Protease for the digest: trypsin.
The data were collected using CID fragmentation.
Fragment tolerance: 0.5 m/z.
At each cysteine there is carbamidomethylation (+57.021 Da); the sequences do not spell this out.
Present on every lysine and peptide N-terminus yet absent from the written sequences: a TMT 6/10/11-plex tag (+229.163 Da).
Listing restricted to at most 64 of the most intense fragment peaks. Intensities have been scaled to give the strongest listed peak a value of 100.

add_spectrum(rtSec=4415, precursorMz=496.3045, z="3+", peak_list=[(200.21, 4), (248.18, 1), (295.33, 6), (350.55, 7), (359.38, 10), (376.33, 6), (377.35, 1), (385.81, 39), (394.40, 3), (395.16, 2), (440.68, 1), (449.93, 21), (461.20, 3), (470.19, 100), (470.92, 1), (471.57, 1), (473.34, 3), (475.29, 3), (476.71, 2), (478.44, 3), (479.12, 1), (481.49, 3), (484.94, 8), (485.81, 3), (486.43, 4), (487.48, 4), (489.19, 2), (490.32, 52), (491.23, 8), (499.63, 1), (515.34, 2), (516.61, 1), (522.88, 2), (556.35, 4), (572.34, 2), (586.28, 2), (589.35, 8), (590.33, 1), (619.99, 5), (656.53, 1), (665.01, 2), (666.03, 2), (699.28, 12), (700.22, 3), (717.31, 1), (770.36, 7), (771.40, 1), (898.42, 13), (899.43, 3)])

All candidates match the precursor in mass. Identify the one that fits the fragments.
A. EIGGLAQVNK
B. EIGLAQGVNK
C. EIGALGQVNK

A; EIGGLAQVNK. Matched b and y fragment ions: 11 for A, 6 for B and 8 for C.

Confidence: 99%
Peak labels:
m/z 376.33: y_1
m/z 490.32: y_2
m/z 589.35: y_3
m/z 295.33: y_3 2+
m/z 699.28: b_5
m/z 770.36: b_6
m/z 385.81: b_6 2+
m/z 898.42: b_7
m/z 449.93: b_7 2+
m/z 473.34: y_2-NH3
m/z 572.34: y_3-NH3
m/z 359.38: y_4 2+ or b_1
m/z 377.35: y_1 13C
m/z 491.23: y_2 13C
m/z 590.33: y_3 13C
m/z 700.22: b_5 13C
m/z 771.40: b_6 13C
m/z 899.43: b_7 13C